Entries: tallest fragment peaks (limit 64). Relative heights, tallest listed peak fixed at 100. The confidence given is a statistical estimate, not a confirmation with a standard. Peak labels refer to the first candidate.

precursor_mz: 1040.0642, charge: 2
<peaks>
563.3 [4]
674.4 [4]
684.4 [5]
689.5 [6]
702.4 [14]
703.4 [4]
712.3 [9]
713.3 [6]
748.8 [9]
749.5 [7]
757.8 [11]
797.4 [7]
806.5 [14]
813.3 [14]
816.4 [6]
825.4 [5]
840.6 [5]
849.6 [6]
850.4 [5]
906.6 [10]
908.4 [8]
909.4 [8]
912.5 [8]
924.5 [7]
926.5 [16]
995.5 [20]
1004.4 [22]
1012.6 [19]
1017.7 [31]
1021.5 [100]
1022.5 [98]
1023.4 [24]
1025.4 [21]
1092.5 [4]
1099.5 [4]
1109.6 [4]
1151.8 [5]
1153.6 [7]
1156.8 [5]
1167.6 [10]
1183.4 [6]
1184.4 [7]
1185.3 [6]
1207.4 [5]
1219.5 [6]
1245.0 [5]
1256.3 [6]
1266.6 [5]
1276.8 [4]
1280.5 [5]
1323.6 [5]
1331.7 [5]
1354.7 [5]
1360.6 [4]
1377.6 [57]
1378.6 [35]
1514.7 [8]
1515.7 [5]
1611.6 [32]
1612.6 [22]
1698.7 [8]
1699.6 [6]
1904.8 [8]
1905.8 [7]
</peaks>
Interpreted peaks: y5 563.3, a7 674.4, b7-H2O 684.4, y12++ 689.5, b7 702.4, b7 iso1 703.4, y13-H2O++ 748.8, y13++ 757.8, y14++ 806.5, y7 813.3, y16++ 906.6, y8-H2O 908.4, y8-NH3 909.4, b9 912.5, y8 926.5, b10 1025.4, b11 1153.6, y10 1167.6, b12 1266.6, y11 1280.5, y12-NH3 1360.6, y12 1377.6, y12 iso1 1378.6, y13 1514.7, y13 iso1 1515.7, y14 1611.6, y14 iso1 1612.6, y15 1698.7, y15 iso1 1699.6, b18 1904.8, b18 iso1 1905.8
Peptide candidates: {"PGLLSPHPLLQLSYTATDR": "near certain, 99%"}
Modified residues: none
Molecular formula: C94H151N25O28
Theoretical neutral mass: 2078.1160 Da
Precursor error: -1.1 ppm
Matched intensity: 45%
Species: Homo sapiens
Stretches of unproven order: P1-L3, S13-Y14, T15-D18

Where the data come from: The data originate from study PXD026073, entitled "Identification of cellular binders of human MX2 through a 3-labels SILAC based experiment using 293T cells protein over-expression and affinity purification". organism=Homo sapiens. The peptides come from proteins digested with trypsin. Instrument | LTQ Orbitrap Velos. Fragment masses are of low resolution, good to about 0.5 m/z.